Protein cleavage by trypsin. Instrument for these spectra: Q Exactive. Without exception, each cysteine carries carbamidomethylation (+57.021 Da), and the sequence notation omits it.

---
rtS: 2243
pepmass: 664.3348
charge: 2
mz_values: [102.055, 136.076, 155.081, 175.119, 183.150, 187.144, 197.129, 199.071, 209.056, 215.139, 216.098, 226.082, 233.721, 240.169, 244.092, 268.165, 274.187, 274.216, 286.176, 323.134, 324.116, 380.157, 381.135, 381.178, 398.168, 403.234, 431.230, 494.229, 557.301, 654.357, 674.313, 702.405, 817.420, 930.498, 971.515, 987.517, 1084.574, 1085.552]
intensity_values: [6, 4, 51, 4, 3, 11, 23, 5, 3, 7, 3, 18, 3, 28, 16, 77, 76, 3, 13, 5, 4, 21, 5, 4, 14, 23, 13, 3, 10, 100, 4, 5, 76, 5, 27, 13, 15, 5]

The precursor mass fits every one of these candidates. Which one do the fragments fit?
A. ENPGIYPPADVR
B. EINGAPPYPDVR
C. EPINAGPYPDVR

It is A, ENPGIYPPADVR. Per candidate, the matched b and y ions number 11 for A, 3 for B and 2 for C.

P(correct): 0.99
Peak annotations:
  102.055 a1+
  136.076 immonium Y
  155.081 int. PG
  175.119 y1+
  216.098 a2+
  226.082 b2-H2O+
  244.092 b2+
  268.165 int. PGI
  274.187 y2+
  323.134 b3-H2O+
  324.116 b3-NH3+
  380.157 b4-H2O+
  381.135 b4-NH3+
  381.178 int. PPAD
  398.168 b4+
  431.230 int. PGIY
  494.229 b5-NH3+
  557.301 y5+
  654.357 y6+
  674.313 b6+
  817.420 y7+
  930.498 y8+
  987.517 y9+
  1084.574 y10+